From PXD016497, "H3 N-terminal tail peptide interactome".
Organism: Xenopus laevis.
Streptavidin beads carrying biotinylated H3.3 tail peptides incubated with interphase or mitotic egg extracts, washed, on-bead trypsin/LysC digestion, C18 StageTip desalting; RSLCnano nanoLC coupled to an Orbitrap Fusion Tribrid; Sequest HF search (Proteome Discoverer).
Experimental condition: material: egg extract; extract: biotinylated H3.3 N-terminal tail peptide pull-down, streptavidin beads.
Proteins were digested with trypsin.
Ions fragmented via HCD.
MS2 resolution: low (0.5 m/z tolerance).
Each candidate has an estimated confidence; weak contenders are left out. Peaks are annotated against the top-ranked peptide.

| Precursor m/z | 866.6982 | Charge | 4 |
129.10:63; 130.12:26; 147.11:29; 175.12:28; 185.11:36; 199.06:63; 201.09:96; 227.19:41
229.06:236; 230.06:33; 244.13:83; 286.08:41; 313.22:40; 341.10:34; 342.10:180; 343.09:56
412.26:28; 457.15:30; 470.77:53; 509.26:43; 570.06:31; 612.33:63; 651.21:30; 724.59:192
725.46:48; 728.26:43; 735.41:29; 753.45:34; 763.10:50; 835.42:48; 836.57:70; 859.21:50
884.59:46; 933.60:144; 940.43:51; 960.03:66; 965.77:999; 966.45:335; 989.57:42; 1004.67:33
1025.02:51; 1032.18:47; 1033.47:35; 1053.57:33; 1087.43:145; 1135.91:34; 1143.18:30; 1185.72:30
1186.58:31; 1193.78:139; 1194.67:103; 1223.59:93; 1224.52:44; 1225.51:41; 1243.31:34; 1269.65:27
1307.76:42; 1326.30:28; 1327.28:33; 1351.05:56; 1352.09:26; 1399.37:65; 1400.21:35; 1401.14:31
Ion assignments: y1 147.11, y2 244.13, y8 940.43, y8^2+ 470.77, y11 1223.59, y11^2+ 612.33, y21^2+ 1193.78, y22^2+ 1243.31, y26^2+ 1399.37, y27^3+ 965.77, b2 229.06, b3 342.10, y1-H2O 129.10, y3-NH3 341.10, y23-H2O^2+ 1269.65, a2 201.09, y11 isotope 1224.52
Proposed peptide: VEILDPPSGAVPGDRITFQTFPGEPDKELNPK
Estimated confidence: 90%
Formula: C156H243N39O50; Explained intensity: 47%; Backbone bonds with an ion: 10 of 31; Protein: tRNA-binding domain-containing protein (XELAEV_18005697mg, A0A974DXS0); Species: Xenopus laevis; Stretches of unproven order: V1-E2, L4-D5, P7-A10, P12-F21, P22-E24, P25-N30